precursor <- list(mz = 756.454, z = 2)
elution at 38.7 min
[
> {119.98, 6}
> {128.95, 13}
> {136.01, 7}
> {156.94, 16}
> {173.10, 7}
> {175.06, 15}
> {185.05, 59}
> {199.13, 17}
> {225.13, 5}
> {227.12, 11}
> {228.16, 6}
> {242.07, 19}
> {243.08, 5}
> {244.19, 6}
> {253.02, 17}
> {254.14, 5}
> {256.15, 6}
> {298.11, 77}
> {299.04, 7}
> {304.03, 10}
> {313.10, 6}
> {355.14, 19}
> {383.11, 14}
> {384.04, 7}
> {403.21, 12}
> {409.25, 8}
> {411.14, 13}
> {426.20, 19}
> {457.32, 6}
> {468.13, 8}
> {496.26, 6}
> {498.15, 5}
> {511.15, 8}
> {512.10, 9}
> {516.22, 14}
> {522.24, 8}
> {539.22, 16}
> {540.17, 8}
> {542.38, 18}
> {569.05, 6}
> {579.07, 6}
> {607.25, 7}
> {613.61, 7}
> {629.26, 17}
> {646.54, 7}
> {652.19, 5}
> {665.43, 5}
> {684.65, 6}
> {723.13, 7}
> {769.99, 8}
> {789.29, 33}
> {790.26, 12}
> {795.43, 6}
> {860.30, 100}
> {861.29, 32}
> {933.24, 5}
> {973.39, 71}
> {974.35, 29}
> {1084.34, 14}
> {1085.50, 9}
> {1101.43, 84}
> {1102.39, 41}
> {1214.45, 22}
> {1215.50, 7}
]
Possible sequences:
  IALLQLAC[Carbamidomethyl]LLVER 99%
PTMs: carbamidomethylation on C8
Explained intensity: 70%
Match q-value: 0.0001
Protein: Transcription-associated protein 1 (Nipped-A, Q8I8U7)
Observed mass: 1510.893 Da
Residues the ladder does not order: I1-A2
Annotation:
[
> {119.98, 6} (unknown)
> {128.95, 13} (unknown)
> {136.01, 7} (unknown)
> {156.94, 16} (y1-18 or a2)
> {173.10, 7} (unknown)
> {175.06, 15} (y1)
> {185.05, 59} (b2)
> {199.13, 17} (unknown)
> {225.13, 5} (unknown)
> {227.12, 11} (unknown)
> {228.16, 6} (unknown)
> {242.07, 19} (unknown)
> {243.08, 5} (unknown)
> {244.19, 6} (unknown)
> {253.02, 17} (unknown)
> {254.14, 5} (unknown)
> {256.15, 6} (unknown)
> {298.11, 77} (b3)
> {299.04, 7} (unknown)
> {304.03, 10} (y2)
> {313.10, 6} (unknown)
> {355.14, 19} (unknown)
> {383.11, 14} (a4)
> {384.04, 7} (unknown)
> {403.21, 12} (y3)
> {409.25, 8} (unknown)
> {411.14, 13} (b4)
> {426.20, 19} (unknown)
> {457.32, 6} (unknown)
> {468.13, 8} (unknown)
> {496.26, 6} (unknown)
> {498.15, 5} (y4-18)
> {511.15, 8} (a5)
> {512.10, 9} (unknown)
> {516.22, 14} (y4)
> {522.24, 8} (b5-17)
> {539.22, 16} (b5)
> {540.17, 8} (unknown)
> {542.38, 18} (y9-18^2)
> {569.05, 6} (unknown)
> {579.07, 6} (unknown)
> {607.25, 7} (unknown)
> {613.61, 7} (unknown)
> {629.26, 17} (y5)
> {646.54, 7} (unknown)
> {652.19, 5} (b6)
> {665.43, 5} (unknown)
> {684.65, 6} (unknown)
> {723.13, 7} (unknown)
> {769.99, 8} (unknown)
> {789.29, 33} (y6)
> {790.26, 12} (y6+i)
> {795.43, 6} (unknown)
> {860.30, 100} (y7)
> {861.29, 32} (y7+i)
> {933.24, 5} (unknown)
> {973.39, 71} (y8)
> {974.35, 29} (y8+i)
> {1084.34, 14} (unknown)
> {1085.50, 9} (unknown)
> {1101.43, 84} (y9)
> {1102.39, 41} (y9+i)
> {1214.45, 22} (y10)
> {1215.50, 7} (y10+i)
]

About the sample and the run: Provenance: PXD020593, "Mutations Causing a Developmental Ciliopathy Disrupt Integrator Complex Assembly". Species listed for the study: Drosophila melanogaster and Homo sapiens. Conditions of this sample: strain: S2. enzyme=trypsin. Recorded on Orbitrap Fusion. Expect fragment mass errors of up to 0.5 m/z.